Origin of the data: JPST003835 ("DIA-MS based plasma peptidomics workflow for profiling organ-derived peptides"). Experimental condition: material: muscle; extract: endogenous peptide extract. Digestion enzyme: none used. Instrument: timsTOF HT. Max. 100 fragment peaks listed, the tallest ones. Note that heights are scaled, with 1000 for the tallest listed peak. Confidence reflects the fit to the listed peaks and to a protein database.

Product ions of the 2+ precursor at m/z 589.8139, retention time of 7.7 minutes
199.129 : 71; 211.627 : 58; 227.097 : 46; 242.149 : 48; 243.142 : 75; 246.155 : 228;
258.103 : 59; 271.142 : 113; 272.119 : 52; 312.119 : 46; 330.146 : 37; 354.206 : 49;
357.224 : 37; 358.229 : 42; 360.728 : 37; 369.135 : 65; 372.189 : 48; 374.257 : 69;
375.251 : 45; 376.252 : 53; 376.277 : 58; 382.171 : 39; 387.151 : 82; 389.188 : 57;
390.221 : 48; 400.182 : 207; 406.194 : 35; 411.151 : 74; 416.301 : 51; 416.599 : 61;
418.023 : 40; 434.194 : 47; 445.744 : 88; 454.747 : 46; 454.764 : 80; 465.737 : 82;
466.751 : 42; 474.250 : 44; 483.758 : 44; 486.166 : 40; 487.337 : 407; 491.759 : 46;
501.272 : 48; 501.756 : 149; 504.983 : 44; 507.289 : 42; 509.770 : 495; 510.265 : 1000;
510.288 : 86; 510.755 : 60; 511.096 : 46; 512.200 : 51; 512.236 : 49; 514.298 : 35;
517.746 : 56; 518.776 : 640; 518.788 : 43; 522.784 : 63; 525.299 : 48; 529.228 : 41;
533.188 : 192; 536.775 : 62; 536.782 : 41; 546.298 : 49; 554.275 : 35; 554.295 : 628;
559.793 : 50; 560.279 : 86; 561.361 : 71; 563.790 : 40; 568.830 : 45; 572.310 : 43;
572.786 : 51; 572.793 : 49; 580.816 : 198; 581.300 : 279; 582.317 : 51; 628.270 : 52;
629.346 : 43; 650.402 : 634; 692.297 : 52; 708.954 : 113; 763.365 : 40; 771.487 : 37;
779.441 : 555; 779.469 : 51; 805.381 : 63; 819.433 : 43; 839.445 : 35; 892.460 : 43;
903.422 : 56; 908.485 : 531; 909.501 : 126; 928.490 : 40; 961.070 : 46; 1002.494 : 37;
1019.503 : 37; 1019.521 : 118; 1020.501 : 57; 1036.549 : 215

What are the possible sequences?
AAQEEYIKRA (99%)

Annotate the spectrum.
243.14 a3+, 246.16 y2+, 271.14 b3+, 357.22 y3-NH3+, 372.19 a4+, 374.26 y3+, 382.17 b4-H2O+, 387.15 internal QEE, 390.22 y6++, 400.18 b4+, 445.74 y7-H2O++, 454.75 y7++, 487.34 y4+, 509.77 y8-H2O++, 510.27 y8-NH3++, 512.20 b5-NH3+, 518.78 y8++, 529.23 b5+, 536.78 b9-NH3++, 554.30 y9++, 580.82 precursor-H2O++, 581.30 precursor-NH3++, 650.40 y5+, 692.30 b6+, 779.44 y6+, 805.38 b7+, 908.49 y7+, 1019.52 y8-NH3+, 1036.55 y8+